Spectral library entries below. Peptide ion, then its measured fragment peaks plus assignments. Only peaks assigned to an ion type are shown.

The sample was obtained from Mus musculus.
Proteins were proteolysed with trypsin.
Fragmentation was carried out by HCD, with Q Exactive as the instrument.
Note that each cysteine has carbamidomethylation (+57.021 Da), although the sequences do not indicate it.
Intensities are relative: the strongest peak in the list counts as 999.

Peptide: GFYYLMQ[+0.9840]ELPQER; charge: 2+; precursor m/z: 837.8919
120.081|400 = imm. F
136.075|999 = imm. Y
158.092|88 = y1-NH3
175.118|274 = y1
177.102|93 = a2
205.096|82 = b2
368.160|341 = b3
512.245|140 = y4-NH3
529.272|737 = y4
642.358|279 = y5
771.395|250 = y6
900.439|338 = y7
1031.480|736 = y8
1144.569|375 = y9
1307.630|183 = y10
Estimated probability: 0.99